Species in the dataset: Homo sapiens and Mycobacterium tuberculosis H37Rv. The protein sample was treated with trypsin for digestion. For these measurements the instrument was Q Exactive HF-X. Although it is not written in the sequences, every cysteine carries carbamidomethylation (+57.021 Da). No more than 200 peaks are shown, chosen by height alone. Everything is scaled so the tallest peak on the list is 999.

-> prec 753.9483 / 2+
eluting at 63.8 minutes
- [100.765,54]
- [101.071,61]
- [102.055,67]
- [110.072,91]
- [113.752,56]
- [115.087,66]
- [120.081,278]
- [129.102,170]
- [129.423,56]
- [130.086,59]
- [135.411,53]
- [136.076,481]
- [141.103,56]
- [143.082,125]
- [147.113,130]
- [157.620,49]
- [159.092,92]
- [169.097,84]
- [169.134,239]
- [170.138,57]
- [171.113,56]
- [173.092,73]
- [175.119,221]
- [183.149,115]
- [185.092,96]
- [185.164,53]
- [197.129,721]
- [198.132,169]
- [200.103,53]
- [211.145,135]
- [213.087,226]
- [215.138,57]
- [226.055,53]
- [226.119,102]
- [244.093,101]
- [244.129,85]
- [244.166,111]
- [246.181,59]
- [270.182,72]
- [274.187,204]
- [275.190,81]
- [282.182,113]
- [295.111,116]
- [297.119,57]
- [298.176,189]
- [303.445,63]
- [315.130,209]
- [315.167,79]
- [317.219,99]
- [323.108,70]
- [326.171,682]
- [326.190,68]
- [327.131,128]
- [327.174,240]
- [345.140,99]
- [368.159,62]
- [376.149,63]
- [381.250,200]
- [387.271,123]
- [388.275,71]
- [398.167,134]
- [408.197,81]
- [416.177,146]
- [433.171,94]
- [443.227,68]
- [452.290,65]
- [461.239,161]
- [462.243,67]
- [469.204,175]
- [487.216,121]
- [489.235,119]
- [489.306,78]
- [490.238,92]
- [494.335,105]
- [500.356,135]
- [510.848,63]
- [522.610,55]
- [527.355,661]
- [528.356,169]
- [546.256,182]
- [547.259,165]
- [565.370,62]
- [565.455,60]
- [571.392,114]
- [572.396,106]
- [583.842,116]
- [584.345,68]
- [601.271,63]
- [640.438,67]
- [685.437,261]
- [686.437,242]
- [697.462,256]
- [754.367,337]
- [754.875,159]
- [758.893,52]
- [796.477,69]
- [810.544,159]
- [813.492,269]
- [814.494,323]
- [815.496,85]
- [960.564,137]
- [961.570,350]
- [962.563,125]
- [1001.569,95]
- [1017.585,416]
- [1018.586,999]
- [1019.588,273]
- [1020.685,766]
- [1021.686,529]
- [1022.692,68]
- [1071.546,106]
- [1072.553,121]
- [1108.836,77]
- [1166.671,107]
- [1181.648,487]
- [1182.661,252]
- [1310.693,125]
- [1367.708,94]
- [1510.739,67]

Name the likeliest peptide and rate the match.
AAGDTAPLLGIPIAVK [near certain, 99%]

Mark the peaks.
115.087 (a2+), 129.102 (y1-H2O+), 130.086 (y1-NH3+), 143.082 (b2+), 147.113 (y1+), 200.103 (b3+), 244.093 (int(AGD)), 246.181 (y2+), 282.182 (int(APL)), 297.119 (b4-H2O+), 315.130 (b4+), 317.219 (y3+), 345.140 (int(AGDT)), 381.250 (int(PLLG)), 398.167 (b5-H2O+), 416.177 (b5+), 469.204 (b6-H2O+), 487.216 (b6+), 494.335 (int(PLLGI)), 510.848 (y10++), 527.355 (y5+), 528.356 (y5+ isotope), 640.438 (y6+), 697.462 (y7+), 810.544 (y8+), 1020.685 (y10+), 1021.686 (y10+ isotope), 1022.692 (y10+ 2nd isotope)

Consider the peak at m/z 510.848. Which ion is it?
m/z 510.848 corresponds to y10++, i.e. the last 10 residues (PLLGIPIAVK), charge 2+.